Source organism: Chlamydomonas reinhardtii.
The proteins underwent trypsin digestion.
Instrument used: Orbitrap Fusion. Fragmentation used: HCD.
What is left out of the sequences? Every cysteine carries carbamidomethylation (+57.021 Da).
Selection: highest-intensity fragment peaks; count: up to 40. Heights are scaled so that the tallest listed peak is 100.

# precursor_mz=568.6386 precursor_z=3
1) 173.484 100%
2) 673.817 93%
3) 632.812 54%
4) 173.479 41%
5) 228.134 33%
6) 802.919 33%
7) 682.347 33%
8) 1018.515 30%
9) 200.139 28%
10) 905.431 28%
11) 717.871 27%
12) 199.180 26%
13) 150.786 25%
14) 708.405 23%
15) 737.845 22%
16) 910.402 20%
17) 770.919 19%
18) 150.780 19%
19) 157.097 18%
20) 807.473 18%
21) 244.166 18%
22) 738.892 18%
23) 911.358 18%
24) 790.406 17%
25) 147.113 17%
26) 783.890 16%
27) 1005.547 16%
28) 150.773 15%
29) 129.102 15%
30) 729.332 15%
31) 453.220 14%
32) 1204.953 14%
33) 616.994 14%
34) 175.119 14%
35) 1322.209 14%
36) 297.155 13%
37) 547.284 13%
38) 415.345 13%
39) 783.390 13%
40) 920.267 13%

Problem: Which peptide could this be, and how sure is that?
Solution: VGALVM(+15.99)VLN(+0.98)DKEAATR
Probability correct: 0.99
Next best: none in contention

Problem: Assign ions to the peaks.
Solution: y1 at 175.119, y5 at 547.284, y7 at 790.406, y8 at 905.431, y8 2+ at 453.220, y9 at 1018.515, y11 2+ at 632.812, y12 2+ at 682.347, y13 2+ at 738.892, y15 2+ at 802.919, b2 at 157.097, b3 at 228.134, y15-CH4SO 2+ at 770.919, a2 at 129.102, a3 at 200.139

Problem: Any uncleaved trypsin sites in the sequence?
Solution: The sequence shows 1: after K11.